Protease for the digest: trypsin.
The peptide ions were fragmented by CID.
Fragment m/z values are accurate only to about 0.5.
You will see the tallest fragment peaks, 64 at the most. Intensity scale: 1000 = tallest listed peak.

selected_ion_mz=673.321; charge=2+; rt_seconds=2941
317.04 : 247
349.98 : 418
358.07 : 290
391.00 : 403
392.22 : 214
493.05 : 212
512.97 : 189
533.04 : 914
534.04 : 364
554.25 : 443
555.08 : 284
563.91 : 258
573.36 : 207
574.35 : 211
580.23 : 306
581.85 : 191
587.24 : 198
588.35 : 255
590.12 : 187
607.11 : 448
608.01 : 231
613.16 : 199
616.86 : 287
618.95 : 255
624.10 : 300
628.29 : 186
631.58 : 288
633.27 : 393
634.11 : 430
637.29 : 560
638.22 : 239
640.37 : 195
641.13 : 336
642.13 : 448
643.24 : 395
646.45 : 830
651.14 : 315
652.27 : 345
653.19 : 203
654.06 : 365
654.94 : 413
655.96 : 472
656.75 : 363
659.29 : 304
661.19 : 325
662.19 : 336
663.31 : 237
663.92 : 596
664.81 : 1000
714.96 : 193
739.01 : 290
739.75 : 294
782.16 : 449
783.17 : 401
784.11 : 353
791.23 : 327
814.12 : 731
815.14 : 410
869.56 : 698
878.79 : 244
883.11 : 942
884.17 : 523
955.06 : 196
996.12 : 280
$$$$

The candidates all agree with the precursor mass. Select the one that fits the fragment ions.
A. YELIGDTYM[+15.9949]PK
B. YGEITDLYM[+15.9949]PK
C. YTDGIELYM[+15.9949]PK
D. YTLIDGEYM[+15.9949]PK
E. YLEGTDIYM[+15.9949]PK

YGEITDLYM[+15.9949]PK, listed as B. Compare the matched b and y ions: 4 for A, 8 for B, 3 for C, 4 for D and 6 for E.

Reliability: fairly confident, 95%
Fragment annotation: y7 at 883.11; precursor-H2O^2 at 663.92; y7+i at 884.17; y6 at 782.16; b3 at 349.98; y3 at 391.00